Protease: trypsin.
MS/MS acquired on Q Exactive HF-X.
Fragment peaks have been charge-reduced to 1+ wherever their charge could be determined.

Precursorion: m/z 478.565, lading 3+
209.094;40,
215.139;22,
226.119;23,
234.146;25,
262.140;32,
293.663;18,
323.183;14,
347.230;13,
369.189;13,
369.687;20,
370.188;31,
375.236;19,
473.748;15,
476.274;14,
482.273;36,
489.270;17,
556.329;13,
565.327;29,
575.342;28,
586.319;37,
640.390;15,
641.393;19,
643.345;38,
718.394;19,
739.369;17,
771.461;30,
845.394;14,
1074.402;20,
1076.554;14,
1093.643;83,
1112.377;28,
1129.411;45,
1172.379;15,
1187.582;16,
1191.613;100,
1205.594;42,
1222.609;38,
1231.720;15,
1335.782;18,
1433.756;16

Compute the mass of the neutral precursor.
Taking the proton mass 1.00728 off the m/z and then multiplying by 3 gives 1432.673 Da.

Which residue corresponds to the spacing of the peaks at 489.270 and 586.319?
The gap amounts to 97.049; the matching residue is proline (P) at residue mass 97.053.

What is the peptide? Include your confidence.
LERT[Phospho]PNGPNIDK (very high, 99%)

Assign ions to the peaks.
262.14 [y2], 489.27 [y4], 586.32 [y5], 293.66 [y5^2+], 643.35 [y6], 739.37 [y7-H2O], 370.19 [y7-H2O^2+], 1222.61 [y11-H3PO4], 482.27 [b4-H3PO4], 215.14 [a2]

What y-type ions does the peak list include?
y2, y4, y5 and y6.